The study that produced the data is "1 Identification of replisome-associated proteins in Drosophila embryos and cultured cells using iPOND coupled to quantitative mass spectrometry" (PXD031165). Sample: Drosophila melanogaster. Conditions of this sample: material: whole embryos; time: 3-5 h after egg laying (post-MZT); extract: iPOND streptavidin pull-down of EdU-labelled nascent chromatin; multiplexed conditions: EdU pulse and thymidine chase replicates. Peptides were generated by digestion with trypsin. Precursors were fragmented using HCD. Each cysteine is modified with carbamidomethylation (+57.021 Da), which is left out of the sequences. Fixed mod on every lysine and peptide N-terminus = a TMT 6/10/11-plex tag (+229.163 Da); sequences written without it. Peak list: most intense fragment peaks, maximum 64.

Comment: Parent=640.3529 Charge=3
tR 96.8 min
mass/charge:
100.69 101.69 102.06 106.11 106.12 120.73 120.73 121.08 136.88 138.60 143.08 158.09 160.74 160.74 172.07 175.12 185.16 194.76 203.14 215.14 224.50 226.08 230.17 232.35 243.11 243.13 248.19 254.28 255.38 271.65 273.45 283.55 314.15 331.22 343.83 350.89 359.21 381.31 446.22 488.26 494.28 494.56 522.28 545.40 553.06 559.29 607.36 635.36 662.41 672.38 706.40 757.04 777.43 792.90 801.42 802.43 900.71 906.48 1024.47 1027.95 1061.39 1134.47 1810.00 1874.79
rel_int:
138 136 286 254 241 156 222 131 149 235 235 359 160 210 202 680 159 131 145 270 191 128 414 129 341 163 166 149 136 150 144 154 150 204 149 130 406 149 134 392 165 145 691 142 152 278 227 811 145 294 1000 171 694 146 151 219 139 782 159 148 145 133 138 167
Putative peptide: EYLAAEVLELAGNAAR
Posterior probability: 99%
Elemental formula: C82[13C]4H140N21[15N]O27 | Intensity explained: 59% | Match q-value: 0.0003 | Stretches of unproven order: V7-L8, G12-A15
Fragment annotation:
175.12 y1
488.26 y5
559.29 y6
672.38 y7
801.42 y8
359.21 b1
522.28 b2
635.36 b3
706.40 b4
777.43 b5
906.48 b6
158.09 y1-NH3
331.22 a1
494.28 a2
607.36 a3
143.08 internal AA
172.07 internal GN
215.14 internal LE-CO
243.11 internal AGN
243.13 internal LE
314.15 internal AGNA
102.06 imm(E)
230.17 intact tag